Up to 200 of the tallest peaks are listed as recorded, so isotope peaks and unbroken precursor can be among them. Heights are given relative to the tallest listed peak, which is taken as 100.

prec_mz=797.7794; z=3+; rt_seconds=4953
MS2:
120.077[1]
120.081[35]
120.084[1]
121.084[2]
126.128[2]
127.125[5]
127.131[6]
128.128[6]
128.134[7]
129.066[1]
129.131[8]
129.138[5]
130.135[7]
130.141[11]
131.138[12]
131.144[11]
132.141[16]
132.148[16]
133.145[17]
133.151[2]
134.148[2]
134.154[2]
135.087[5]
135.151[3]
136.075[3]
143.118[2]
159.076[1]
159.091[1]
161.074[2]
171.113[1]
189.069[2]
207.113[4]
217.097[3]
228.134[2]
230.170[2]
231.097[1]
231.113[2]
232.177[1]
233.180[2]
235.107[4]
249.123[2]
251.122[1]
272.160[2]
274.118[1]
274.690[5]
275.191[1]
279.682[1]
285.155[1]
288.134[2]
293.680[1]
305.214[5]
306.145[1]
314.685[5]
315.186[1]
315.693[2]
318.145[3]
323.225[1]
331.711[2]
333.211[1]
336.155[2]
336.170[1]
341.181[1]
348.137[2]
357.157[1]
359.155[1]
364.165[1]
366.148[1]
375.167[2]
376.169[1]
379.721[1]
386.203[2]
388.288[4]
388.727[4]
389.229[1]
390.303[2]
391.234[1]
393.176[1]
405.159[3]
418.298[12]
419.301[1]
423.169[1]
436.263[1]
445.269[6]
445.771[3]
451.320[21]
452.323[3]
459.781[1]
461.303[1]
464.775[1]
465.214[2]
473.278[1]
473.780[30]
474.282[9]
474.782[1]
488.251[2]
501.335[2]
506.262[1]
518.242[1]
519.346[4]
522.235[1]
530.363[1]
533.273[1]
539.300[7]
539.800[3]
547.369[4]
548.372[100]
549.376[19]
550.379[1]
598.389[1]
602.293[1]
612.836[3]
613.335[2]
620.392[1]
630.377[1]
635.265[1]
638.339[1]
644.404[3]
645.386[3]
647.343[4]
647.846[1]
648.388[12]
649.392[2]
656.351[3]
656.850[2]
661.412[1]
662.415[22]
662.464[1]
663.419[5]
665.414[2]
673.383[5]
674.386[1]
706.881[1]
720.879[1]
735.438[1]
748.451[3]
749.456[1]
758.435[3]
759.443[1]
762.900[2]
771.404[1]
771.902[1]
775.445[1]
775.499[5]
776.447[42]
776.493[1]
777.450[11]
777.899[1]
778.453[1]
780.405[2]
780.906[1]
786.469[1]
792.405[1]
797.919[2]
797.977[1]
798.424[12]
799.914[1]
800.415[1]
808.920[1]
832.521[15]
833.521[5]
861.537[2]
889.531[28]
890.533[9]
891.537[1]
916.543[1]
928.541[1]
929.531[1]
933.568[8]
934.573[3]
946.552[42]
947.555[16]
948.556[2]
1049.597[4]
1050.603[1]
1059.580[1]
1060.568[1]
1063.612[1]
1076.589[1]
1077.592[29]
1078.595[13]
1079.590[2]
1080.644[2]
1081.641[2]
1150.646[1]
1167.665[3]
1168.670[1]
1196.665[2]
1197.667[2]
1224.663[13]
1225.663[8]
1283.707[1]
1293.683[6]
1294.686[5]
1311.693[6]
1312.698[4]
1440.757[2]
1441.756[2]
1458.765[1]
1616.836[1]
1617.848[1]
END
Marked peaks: 451.320 -> y1; 548.372 -> y2; 274.690 -> y2^2; 662.415 -> y3; 331.711 -> y3^2; 775.499 -> y4; 832.521 -> y5; 933.568 -> y6; 1080.644 -> y7; 1167.665 -> y8; 418.298 -> b1; 519.346 -> b2; 648.388 -> b3; 776.447 -> b4; 889.531 -> b5; 946.552 -> b6; 1077.592 -> b7; 1224.663 -> b8; 1311.693 -> b9; 1458.765 -> b10; 1616.836 -> b12; 530.363 -> y2-H2O; 644.404 -> y3-H2O; 645.386 -> y3-NH3; 916.543 -> y6-NH3; 1063.612 -> y7-NH3; 1150.646 -> y8-NH3; 501.335 -> b2-H2O; 630.377 -> b3-H2O; 758.435 -> b4-H2O; 928.541 -> b6-H2O; 929.531 -> b6-NH3; 1059.580 -> b7-H2O; 1060.568 -> b7-NH3; 1293.683 -> b9-H2O; 1440.757 -> b10-H2O; 390.303 -> a1; 620.392 -> a3; 748.451 -> a4; 861.537 -> a5; 1049.597 -> a7; 1196.665 -> a8; 143.118 -> int(IG-CO); 159.076 -> int(TG); 161.074 -> int(GM-CO); 171.113 -> int(IG); 189.069 -> int(GM); 207.113 -> int(FS-CO); 217.097 -> int(FS-H2O); 228.134 -> int(LN); 231.097 -> int(TE); 231.113 -> int(FT-H2O); 235.107 -> int(FS); 249.123 -> int(FT); 272.160 -> int(TGL); 285.155 -> int(GLN); 288.134 -> int(FTG-H2O); 306.145 -> int(FTG); 318.145 -> int(SFT-H2O); 336.155 -> int(SFT); 348.137 -> int(MFS-H2O); 359.155 -> int(TEQ); 366.148 -> int(MFS); 386.203 -> int(TGLN); 393.176 -> int(SFTG); 423.169 -> int(GMFS); 120.081 -> F immonium; 305.214 -> cleaved tag; 126.128 -> reporter ion; 127.125 -> reporter ion; 127.131 -> reporter ion; 128.128 -> reporter ion; 128.134 -> reporter ion; 129.131 -> reporter ion; 129.138 -> reporter ion; 130.135 -> reporter ion; 130.141 -> reporter ion; 131.138 -> reporter ion; 131.144 -> reporter ion; 132.141 -> reporter ion; 132.148 -> reporter ion; 133.145 -> reporter ion; 133.151 -> reporter ion; 134.148 -> reporter ion; 134.154 -> reporter ion; 135.151 -> reporter ion; 121.084 -> F immonium iso1; 275.191 -> y2^2 iso1; 419.301 -> b1 iso1; 452.323 -> y1 iso1; 549.376 -> y2 iso1; 550.379 -> y2 iso2; 649.392 -> b3 iso1; 663.419 -> y3 iso1; 749.456 -> a4 iso1; 759.443 -> b4-H2O iso1; 777.450 -> b4 iso1; 778.453 -> b4 iso2; 833.521 -> y5 iso1; 890.533 -> b5 iso1; 891.537 -> b5 iso2; 934.573 -> y6 iso1; 947.555 -> b6 iso1; 948.556 -> b6 iso2; 1050.603 -> a7 iso1; 1078.595 -> b7 iso1; 1079.590 -> b7 iso2; 1081.641 -> y7 iso1; 1168.670 -> y8 iso1; 1197.667 -> a8 iso1; 1225.663 -> b8 iso1; 1294.686 -> b9-H2O iso1; 1312.698 -> b9 iso1; 1441.756 -> b10-H2O iso1; 1617.848 -> b12 iso1
ID: [TMTpro]-ITEQIGMFSFTGLNPK[TMTpro]
Confidence: 0.99
Modifications: a TMTpro tag on the N-terminus and a TMTpro tag on K16 | Monoisotopic mass: 2390.3165 Da | Mass error: -0.1 ppm | Share of listed intensity explained: 80% | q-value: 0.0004 | Source protein: Aspartate aminotransferase, cytoplasmic (Got1, P05201) | Position in protein: 354-369 | Organism: Mus musculus | Neutral mass: 2390.316 Da | Termini: one end was not made by the enzyme

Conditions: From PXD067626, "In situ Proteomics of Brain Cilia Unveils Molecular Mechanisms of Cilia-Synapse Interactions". The sample was prepared from Mus musculus. Enzyme used for proteolysis: trypsin. Fragmentation was done with HCD.